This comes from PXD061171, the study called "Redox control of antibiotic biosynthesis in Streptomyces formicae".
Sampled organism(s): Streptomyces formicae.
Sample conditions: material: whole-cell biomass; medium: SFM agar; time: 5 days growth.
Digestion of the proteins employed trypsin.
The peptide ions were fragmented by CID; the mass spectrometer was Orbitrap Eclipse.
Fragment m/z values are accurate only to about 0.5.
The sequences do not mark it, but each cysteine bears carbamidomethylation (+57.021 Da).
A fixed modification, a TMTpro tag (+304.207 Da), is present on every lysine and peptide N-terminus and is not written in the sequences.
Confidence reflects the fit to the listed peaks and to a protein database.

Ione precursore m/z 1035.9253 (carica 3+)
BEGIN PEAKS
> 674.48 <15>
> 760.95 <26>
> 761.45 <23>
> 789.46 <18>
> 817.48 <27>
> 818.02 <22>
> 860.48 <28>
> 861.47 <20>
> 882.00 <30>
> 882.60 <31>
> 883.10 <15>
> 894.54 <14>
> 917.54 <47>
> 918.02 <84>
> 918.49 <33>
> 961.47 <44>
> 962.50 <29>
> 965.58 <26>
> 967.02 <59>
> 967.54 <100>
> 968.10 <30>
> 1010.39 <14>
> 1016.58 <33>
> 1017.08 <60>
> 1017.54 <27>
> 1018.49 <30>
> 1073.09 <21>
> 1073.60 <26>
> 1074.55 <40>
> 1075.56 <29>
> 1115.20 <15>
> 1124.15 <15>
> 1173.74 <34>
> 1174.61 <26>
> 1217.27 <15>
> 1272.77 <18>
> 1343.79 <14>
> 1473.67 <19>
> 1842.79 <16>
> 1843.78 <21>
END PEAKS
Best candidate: KGENIEQLLEAVVLTADASLDLR
Est. probability: 0.90
Theoretical neutral mass: 3104.7578 Da; Precursor error: -1.2 ppm; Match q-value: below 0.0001
Peaks accounted for: y6 (674.48); y7 (789.46); y8 (860.48); y9 (961.47); y10 (1074.55); y11 (1173.74); y12 (1272.77); y13 (1343.79); b8 2+ (760.95); b9 2+ (817.48); b10 2+ (882.00); b11 2+ (918.02); b12 2+ (967.54); b13 2+ (1017.08); b14 2+ (1073.60); b15 2+ (1124.15); y9 isotope (962.50); y10 isotope (1075.56); y11 isotope (1174.61)